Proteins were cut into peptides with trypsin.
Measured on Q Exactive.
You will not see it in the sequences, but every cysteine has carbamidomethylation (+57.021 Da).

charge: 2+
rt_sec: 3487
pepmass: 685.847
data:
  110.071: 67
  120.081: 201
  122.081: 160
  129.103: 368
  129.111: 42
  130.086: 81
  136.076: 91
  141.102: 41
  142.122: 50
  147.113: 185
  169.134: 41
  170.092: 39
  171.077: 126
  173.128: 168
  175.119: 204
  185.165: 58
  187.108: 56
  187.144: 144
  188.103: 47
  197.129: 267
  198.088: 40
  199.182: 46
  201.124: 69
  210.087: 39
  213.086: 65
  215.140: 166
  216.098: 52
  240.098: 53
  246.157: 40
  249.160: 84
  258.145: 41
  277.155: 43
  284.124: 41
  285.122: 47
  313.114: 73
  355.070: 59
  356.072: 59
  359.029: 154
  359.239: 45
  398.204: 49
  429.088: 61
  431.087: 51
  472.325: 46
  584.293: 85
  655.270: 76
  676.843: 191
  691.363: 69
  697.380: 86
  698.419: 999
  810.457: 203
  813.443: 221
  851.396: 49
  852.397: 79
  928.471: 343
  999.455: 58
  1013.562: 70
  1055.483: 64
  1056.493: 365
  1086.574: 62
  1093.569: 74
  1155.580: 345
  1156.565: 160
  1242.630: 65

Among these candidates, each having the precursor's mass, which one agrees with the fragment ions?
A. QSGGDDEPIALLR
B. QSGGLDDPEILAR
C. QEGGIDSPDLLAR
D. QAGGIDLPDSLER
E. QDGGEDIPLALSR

The answer is B, QSGGLDDPEILAR. Looking at matched b and y ions, we get 5 for A, 9 for B, 5 for C, 2 for D and 3 for E.

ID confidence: 99%
Fragment ions:
ion	m/z
y1+	175.119
a2+	188.103
b2-H2O+	198.088
b2+	216.098
y2+	246.157
b4-NH3+	313.114
y3+	359.239
y4+	472.325
b7-H2O+	655.270
precursor-H2O++	676.843
y6+	698.419
y7+	813.443
y8+	928.471
y12+	1242.630